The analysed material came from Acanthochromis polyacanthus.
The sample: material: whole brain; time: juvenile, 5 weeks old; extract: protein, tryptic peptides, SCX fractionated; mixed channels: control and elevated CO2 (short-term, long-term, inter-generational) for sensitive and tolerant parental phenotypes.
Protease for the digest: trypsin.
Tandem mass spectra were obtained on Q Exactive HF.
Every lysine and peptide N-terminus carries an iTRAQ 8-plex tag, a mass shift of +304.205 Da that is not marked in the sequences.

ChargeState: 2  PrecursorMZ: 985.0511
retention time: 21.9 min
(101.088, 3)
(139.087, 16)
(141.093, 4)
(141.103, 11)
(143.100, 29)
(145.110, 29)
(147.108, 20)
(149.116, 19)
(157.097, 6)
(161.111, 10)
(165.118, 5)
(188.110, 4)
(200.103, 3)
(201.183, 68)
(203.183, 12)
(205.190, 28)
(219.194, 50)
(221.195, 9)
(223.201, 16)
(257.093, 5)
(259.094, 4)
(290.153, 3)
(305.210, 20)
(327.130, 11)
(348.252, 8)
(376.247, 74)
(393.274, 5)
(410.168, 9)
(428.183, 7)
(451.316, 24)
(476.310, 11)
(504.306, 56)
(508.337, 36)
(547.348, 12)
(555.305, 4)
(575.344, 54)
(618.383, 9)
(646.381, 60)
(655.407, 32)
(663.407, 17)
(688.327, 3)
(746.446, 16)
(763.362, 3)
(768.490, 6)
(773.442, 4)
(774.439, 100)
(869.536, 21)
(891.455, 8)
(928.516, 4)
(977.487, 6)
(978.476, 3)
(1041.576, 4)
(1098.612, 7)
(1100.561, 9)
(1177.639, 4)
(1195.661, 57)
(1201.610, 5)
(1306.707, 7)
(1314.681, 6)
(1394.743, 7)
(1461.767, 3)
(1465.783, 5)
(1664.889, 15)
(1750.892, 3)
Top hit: AQAAQPGGDTIFGK - near certain
Monoisotopic mass: 1968.0890 Da; Bond coverage: 12 of 13; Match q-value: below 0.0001; Source protein: Histidine triad nucleotide binding protein 1 (A0A3Q1FDM3); Organism: Acanthochromis polyacanthus; Measured neutral mass: 1968.088 Da; Order not fixed by the main ion series: G8-D9
Assignments: y1+ = 451.316, y2+ = 508.337, y3+ = 655.407, y4+ = 768.490, y5+ = 869.536, y7+ = 1041.576, y8+ = 1098.612, y9+ = 1195.661, y11+ = 1394.743, y12+ = 1465.783, b1+ = 376.247, b2+ = 504.306, b3+ = 575.344, b4+ = 646.381, b5+ = 774.439, b7+ = 928.516, b9+ = 1100.561, b10+ = 1201.610, b11+ = 1314.681, b12+ = 1461.767, y9-H2O+ = 1177.639, y10-NH3+ = 1306.707, a1+ = 348.252, a2+ = 476.310, a3+ = 547.348, a4+ = 618.383, a5+ = 746.446, int(QA) = 200.103, int(PGGD) = 327.130, tag ion = 305.210